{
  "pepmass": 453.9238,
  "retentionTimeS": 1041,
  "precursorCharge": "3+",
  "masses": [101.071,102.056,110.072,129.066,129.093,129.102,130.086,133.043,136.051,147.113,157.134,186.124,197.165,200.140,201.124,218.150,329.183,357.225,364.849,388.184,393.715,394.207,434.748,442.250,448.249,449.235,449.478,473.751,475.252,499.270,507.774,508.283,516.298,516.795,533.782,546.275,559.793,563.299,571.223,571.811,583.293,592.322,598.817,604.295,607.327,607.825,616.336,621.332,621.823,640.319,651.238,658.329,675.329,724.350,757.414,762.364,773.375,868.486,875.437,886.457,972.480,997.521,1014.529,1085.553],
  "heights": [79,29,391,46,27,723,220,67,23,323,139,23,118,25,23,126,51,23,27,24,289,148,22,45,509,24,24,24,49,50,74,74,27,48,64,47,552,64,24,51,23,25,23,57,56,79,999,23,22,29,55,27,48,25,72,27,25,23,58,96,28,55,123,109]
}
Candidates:
  KLSRLSAEEQAK 99%
PTMs: none | Chemical formula: C57H102N18O20 | Precursor error: -1.6 ppm | Matched intensity: 67% | Bonds covered: 10 of 11 | Protein match: Paired amphipathic helix protein Sin3a (SIN3A, Q96ST3) | Position in protein: 639-650 | Measured neutral mass: 1358.750 Da
Peak identities:
616.336	y11²⁺
129.102	y1-H2O
559.793	y10²⁺
448.249	parent-NH3³⁺
147.113	y1
130.086	y1-NH3
218.150	y2
1014.529	y9-NH3
101.071	imm Q
607.825	y11-NH3²⁺
507.774	b9²⁺
563.299	b10-NH3²⁺
875.437	y8
604.295	y5
607.327	b11²⁺
997.521	b9-NH3
571.811	b10²⁺
329.183	y3-NH3
499.270	b9-NH3²⁺
475.252	y4
675.329	y6
102.056	imm E
762.364	y7
200.140	y2-H2O
357.225	internal LSR
868.486	b8-NH3
598.817	b11-NH3²⁺
201.124	y2-NH3
434.748	b8-NH3²⁺

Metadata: In terms of species, the sample is from Homo sapiens. Conditions of this sample: strain: U2OS; extract: His10-SUMO-2 conjugate purification (denaturing). enzyme=trypsin. Fragment ions were generated by HCD.